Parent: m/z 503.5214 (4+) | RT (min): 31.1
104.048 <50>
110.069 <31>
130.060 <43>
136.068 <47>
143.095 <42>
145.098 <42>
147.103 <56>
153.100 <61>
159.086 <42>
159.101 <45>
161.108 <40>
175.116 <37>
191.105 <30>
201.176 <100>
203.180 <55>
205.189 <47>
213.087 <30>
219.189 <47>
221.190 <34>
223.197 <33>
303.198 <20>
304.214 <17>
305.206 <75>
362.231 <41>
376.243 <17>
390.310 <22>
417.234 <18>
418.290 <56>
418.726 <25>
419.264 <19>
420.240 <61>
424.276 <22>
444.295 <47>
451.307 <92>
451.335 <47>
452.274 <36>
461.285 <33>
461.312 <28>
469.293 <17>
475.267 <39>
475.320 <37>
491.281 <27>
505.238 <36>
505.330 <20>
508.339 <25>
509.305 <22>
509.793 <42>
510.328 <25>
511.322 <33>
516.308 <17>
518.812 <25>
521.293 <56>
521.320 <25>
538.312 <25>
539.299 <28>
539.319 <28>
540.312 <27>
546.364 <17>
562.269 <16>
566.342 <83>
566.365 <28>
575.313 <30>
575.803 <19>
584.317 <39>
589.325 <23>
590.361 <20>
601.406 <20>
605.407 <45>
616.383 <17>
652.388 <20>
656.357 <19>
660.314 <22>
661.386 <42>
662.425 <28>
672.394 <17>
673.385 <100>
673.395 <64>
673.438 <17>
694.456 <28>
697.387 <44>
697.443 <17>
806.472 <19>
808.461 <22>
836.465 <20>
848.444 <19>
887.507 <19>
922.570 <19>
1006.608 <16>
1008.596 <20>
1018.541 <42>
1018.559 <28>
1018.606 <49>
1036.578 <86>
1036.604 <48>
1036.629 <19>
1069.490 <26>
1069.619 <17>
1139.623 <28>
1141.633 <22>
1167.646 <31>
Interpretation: [iTRAQ8plex]-RPDYISMFMDK[iTRAQ8plex] (firm)
Chemical formula: C76[13C]14H143N21[15N]2O24S2
Share of listed intensity explained: 17%
Bonds covered: 8 of 10
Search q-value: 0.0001
Taxon: Arachis hypogaea
Precursor neutral mass: 2010.056 Da
Residues the ladder does not order: P2-D3, D10-K11
What each peak is: {"y2": 566.342, "y3": 697.387, "b1": 461.312, "b3": 673.395, "b4": 836.465, "b4^2": 418.726, "b5^2": 475.267, "b6": 1036.578, "b7^2": 584.317, "b3-17": 656.357, "b6-18": 1018.559, "b6-18^2": 509.793, "b7-18^2": 575.313, "b7-17^2": 575.803, "a4": 808.461}

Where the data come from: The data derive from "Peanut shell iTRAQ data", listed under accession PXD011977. The sample was sourced from Arachis hypogaea. Conditions of this sample: run type: fraction series; material: shell; extract: high-pH reversed-phase peptide fraction; itraq channels: mixed treatment conditions. The protein sample was treated with trypsin for digestion. Spectra from TripleTOF 5600.